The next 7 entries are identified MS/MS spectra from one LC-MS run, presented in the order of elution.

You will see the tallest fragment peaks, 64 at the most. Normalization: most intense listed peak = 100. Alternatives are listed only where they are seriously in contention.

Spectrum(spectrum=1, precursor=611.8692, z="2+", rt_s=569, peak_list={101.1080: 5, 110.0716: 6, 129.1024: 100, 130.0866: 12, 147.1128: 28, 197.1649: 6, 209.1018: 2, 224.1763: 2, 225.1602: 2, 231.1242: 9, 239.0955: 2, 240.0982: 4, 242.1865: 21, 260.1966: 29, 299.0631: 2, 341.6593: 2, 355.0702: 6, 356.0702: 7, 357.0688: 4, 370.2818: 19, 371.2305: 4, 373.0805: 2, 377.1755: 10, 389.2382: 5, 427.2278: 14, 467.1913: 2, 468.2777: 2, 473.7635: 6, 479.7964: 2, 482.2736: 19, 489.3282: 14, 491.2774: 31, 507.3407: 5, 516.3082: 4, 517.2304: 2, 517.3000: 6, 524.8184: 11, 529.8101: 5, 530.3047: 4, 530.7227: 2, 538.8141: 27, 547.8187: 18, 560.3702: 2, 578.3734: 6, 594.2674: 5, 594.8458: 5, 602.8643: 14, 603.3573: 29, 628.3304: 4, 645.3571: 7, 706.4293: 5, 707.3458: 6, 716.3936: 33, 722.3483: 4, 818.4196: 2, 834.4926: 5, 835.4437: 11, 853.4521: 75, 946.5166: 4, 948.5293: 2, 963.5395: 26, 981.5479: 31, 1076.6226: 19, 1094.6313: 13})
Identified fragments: 147.1128 y1 +K | 260.1966 y2 +L | 389.2382 y3 +E | 517.3000 y4 +Q | 645.3571 y5 +Q | 716.3936 y6 +A | 853.4521 y7 +H | 427.2278 y7++ | 981.5479 y8 +K | 491.2774 y8++ | 1094.6313 y9 +L | 547.8187 y9++ | 242.1865 b2 +KL | 370.2818 b3 +K | 507.3407 b4 +H | 578.3734 b5 +A | 706.4293 b6 +Q | 834.4926 b7 +Q | 963.5395 b8 +E | 482.2736 b8++ | 1076.6226 b9 +L | 538.8141 b9++ | 129.1024 y1-H2O | 130.0866 y1-NH3 | 371.2305 y3-H2O | 628.3304 y5-NH3 | 835.4437 y7-H2O | 224.1763 b2-H2O | 225.1602 b2-NH3 | 489.3282 b4-H2O | 560.3702 b5-H2O | 946.5166 b8-NH3 | 473.7635 b8-NH3++ | 529.8101 b9-H2O++ | 530.3047 b9-NH3++ | 101.1080 a1 | 602.8643 precursor-H2O++ | 603.3573 precursor-NH3++ | 209.1018 int HA | 110.0716 imm(H)
Likeliest peptide: KLKHAQQELK - confident, 99%
Modifications: none
Theoretical neutral mass: 1221.7194 Da

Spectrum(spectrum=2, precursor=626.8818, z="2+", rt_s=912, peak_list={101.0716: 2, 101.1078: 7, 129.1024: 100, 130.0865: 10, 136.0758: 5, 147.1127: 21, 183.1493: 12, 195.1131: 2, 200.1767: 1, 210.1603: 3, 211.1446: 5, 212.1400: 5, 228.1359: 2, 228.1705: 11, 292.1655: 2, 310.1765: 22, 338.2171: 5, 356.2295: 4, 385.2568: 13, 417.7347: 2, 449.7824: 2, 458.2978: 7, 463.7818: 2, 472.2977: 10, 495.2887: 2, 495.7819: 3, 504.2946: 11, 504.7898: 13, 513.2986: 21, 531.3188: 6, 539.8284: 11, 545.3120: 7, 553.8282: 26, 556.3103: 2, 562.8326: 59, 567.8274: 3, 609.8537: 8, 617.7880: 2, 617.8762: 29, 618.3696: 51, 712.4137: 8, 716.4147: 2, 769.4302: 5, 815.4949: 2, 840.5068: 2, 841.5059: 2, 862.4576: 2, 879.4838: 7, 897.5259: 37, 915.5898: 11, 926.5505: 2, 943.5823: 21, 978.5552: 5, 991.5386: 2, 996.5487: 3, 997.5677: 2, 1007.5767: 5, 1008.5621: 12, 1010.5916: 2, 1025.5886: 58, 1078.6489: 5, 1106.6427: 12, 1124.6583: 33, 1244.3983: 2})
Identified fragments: 147.1127 y1 +K | 310.1765 y2 +Y | 556.3103 y4 +FV | 712.4137 y5 +R | 840.5068 y6 +K | 897.5259 y7 +G | 1025.5886 y8 +Q | 513.2986 y8++ | 1124.6583 y9 +V | 562.8326 y9++ | 228.1705 b2 +KV | 356.2295 b3 +Q | 943.5823 b8 | 472.2977 b8++ | 1106.6427 b9 +Y | 553.8282 b9++ | 129.1024 y1-H2O | 130.0865 y1-NH3 | 292.1655 y2-H2O | 1008.5621 y8-NH3 | 504.7898 y8-NH3++ | 210.1603 b2-H2O | 211.1446 b2-NH3 | 338.2171 b3-H2O | 926.5505 b8-NH3 | 463.7818 b8-NH3++ | 545.3120 b9-NH3++ | 101.1078 a1 | 200.1767 a2 | 915.5898 a8 | 1078.6489 a9 | 617.8762 precursor-H2O++ | 618.3696 precursor-NH3++ | 228.1359 int VQ | 101.0716 imm(Q) | 136.0758 imm(Y) | 841.5059 y6 iso1
Likeliest peptide: KVQGKRFVYK - confident, 99%
Modifications: none
Theoretical neutral mass: 1251.7452 Da

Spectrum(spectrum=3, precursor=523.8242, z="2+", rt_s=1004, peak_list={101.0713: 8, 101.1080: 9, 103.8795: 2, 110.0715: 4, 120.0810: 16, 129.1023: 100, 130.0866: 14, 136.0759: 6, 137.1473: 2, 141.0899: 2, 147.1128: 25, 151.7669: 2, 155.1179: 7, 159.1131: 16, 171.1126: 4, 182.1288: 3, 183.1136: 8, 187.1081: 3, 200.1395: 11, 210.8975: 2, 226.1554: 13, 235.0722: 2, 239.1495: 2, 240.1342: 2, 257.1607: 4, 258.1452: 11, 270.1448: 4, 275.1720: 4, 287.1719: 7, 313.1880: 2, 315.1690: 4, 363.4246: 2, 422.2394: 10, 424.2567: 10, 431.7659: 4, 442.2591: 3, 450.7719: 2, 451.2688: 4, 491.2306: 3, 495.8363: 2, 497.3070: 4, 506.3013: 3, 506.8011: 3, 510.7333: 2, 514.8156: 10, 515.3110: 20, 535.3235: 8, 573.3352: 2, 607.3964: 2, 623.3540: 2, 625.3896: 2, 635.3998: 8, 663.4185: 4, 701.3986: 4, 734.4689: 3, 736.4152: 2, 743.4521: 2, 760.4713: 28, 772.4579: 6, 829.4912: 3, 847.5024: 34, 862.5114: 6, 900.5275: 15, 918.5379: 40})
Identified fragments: 147.1128 y1 +K | 275.1720 y2 +Q | 422.2394 y3 +F | 535.3235 y4 +I | 663.4185 y5 +K | 760.4713 y6 +P | 847.5024 y7 +S | 424.2567 y7++ | 918.5379 y8 +A | 200.1395 b2 +KA | 287.1719 b3 +S | 900.5275 b8 | 450.7719 b8++ | 129.1023 y1-H2O | 130.0866 y1-NH3 | 257.1607 y2-H2O | 258.1452 y2-NH3 | 743.4521 y6-NH3 | 829.4912 y7-H2O | 182.1288 b2-H2O | 183.1136 b2-NH3 | 270.1448 b3-NH3 | 607.3964 b6-H2O | 442.2591 b8-NH3++ | 101.1080 a1 | 514.8156 precursor-H2O++ | 515.3110 precursor-NH3++ | 226.1554 int PK | 313.1880 int SPK | 101.0713 imm(Q) | 120.0810 imm(F)
Likeliest peptide: KASPKIFQK - confident, 99%
Modifications: none
Theoretical neutral mass: 1045.6284 Da

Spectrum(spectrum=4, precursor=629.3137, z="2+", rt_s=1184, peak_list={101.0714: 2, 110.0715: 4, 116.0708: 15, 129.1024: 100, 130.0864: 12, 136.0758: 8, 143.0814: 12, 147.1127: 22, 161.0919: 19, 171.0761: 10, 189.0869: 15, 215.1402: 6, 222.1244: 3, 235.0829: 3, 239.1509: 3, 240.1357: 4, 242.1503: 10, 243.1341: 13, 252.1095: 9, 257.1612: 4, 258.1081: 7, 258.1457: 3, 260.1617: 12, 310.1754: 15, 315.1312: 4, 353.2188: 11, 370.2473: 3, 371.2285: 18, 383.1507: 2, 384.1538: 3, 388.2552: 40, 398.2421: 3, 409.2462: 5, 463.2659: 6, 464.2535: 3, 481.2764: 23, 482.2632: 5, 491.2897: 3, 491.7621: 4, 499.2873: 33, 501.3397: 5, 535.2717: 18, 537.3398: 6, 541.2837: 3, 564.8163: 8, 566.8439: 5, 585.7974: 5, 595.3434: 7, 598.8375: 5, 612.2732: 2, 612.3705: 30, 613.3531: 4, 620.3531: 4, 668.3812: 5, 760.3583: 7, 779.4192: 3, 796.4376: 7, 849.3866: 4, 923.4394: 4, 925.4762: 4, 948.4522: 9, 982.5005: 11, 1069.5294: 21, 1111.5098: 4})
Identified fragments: 147.1127 y1 +K | 310.1754 y2 +Y | 409.2462 y3 +V | 537.3398 y4 +K | 668.3812 y5 +M | 796.4376 y6 +Q | 925.4762 y7 +E | 982.5005 y8 +G | 491.7621 y8++ | 1069.5294 y9 +S | 535.2717 y9++ | 585.7974 y10++ +T | 189.0869 b2 +ST | 849.3866 b8 | 948.4522 b9 +V | 1111.5098 b10 +Y | 129.1024 y1-H2O | 130.0864 y1-NH3 | 779.4192 y6-NH3 | 171.0761 b2-H2O | 258.1081 b3-H2O | 315.1312 b4-H2O | 161.0919 a2 | 101.0714 imm(Q) | 136.0758 imm(Y)
Likeliest peptide: STSGEQMKVYK - confident, 99%
Modifications: none
Theoretical neutral mass: 1256.6071 Da

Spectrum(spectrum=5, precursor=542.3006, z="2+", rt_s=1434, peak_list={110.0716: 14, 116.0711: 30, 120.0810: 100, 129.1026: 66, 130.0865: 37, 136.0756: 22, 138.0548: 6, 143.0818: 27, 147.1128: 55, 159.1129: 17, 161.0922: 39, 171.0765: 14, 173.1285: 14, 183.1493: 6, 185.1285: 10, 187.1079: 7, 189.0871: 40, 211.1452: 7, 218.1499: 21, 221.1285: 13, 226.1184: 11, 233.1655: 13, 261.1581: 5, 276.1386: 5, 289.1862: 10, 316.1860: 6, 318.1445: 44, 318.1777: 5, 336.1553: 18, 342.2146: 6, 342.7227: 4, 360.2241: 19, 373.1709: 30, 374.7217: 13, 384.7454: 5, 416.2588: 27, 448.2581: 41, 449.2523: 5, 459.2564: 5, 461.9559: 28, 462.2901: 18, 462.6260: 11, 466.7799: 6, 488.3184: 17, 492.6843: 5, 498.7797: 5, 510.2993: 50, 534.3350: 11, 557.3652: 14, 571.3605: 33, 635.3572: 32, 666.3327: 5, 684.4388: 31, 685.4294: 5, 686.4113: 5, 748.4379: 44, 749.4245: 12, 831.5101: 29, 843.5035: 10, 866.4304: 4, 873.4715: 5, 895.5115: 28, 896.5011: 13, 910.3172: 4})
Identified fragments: 147.1128 y1 +K | 218.1499 y2 +A | 289.1862 y3 +A | 360.2241 y4 +A | 488.3184 y5 +K | 635.3572 y6 +M(ox) | 318.1777 y6++ | 748.4379 y7 +L | 374.7217 y7++ | 895.5115 y8 +F | 448.2581 y8++ | 498.7797 y9++ +T | 189.0871 b2 +ST | 336.1553 b3 +F | 866.4304 b8 | 129.1026 y1-H2O | 130.0865 y1-NH3 | 342.2146 y4-H2O | 684.4388 y7-CH4SO | 342.7227 y7-CH4SO++ | 831.5101 y8-CH4SO | 416.2588 y8-CH4SO++ | 466.7799 y9-CH4SO++ | 171.0765 b2-H2O | 318.1445 b3-H2O | 161.0922 a2 | 510.2993 precursor-CH4SO++ | 143.0818 int AA | 233.1655 int FL-CO | 261.1581 int FL | 276.1386 int M(ox)K | 120.0810 imm(F)
Likeliest peptide: STFLM(ox)KAAAK - confident, 99%
Modifications: oxidation on M5
Theoretical neutral mass: 1082.5794 Da

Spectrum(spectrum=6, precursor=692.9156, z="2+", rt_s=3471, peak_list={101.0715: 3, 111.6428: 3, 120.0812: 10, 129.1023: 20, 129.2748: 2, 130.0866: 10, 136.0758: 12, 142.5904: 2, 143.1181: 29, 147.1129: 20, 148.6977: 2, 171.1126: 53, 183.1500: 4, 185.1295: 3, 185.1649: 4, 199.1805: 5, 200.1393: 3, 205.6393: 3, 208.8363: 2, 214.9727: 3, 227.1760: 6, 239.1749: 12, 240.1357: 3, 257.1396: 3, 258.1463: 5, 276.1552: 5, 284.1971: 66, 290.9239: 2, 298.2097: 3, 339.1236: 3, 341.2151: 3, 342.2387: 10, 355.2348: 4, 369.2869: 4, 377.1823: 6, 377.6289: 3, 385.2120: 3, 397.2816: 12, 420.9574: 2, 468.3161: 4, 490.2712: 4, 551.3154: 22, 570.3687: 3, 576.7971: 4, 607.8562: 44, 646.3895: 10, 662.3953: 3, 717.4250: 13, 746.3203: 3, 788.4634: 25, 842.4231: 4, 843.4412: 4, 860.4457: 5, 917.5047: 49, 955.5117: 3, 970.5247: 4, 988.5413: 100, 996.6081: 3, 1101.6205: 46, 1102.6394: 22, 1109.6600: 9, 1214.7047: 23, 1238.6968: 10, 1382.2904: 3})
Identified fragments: 147.1129 y1 +K | 276.1552 y2 +E | 646.3895 y5 +RTL | 717.4250 y6 +A | 788.4634 y7 +A | 917.5047 y8 +E | 988.5413 y9 +A | 1101.6205 y10 +L | 551.3154 y10++ | 1214.7047 y11 +L | 607.8562 y11++ | 171.1126 b2 +AV | 284.1971 b3 +L | 397.2816 b4 +L | 468.3161 b5 +A | 1109.6600 b11 | 1238.6968 b12 +E | 129.1023 y1-H2O | 130.0866 y1-NH3 | 258.1463 y2-H2O | 970.5247 y9-H2O | 143.1181 a2 | 369.2869 a4 | 185.1295 int LA | 199.1805 int LL-CO | 227.1760 int LL | 298.2097 int LLA
Likeliest peptide: AVLLAEAARTLEK - confident, 99%
Modifications: none
Theoretical neutral mass: 1383.8086 Da

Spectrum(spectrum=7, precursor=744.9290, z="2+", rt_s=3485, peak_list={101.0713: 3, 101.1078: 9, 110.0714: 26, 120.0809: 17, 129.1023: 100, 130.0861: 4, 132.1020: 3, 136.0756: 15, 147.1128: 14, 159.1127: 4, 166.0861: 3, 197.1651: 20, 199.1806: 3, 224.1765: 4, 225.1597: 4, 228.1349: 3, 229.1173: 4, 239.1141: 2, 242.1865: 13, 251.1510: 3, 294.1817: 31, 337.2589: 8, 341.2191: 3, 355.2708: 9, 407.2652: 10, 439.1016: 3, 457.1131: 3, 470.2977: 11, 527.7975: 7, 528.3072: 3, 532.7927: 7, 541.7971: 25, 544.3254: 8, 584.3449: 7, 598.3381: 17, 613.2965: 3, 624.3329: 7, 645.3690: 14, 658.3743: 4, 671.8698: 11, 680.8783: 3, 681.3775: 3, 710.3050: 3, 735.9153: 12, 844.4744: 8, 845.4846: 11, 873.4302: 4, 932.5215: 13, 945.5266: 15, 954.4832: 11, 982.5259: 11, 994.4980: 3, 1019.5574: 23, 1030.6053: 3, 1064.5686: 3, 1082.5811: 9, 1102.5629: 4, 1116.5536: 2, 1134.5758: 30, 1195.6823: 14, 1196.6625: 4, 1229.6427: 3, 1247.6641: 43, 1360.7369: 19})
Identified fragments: 147.1128 y1 +K | 294.1817 y2 +F | 407.2652 y3 +L | 544.3254 y4 +H | 645.3690 y5 +T | 845.4846 y7 +TV | 932.5215 y8 +S | 1019.5574 y9 +S | 1134.5758 y10 +D | 1247.6641 y11 +L | 624.3329 y11++ | 1360.7369 y12 +L | 680.8783 y12++ | 242.1865 b2 +KL | 355.2708 b3 +L | 470.2977 b4 +D | 844.4744 b8 | 945.5266 b9 +T | 1082.5811 b10 +H | 541.7971 b10++ | 598.3381 b11++ +L | 671.8698 b12++ +F | 129.1023 y1-H2O | 130.0861 y1-NH3 | 1229.6427 y11-H2O | 224.1765 b2-H2O | 225.1597 b2-NH3 | 337.2589 b3-H2O | 1064.5686 b10-H2O | 532.7927 b10-H2O++ | 101.1078 a1 | 735.9153 precursor-H2O++ | 229.1173 int LD | 239.1141 int TH | 251.1510 int HL | 110.0714 imm(H) | 120.0809 imm(F) | 681.3775 y12++ iso1
Likeliest peptide: KLLDSSTVTHLFK - confident, 99%
Modifications: none
Theoretical neutral mass: 1487.8348 Da

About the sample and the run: The sample originates from Homo sapiens. The sample: strain: SUP-B15; material: cells; extract: HLA class I bound peptides (immunoprecipitation); method: Q Exactive. Ion dissociation was performed by HCD.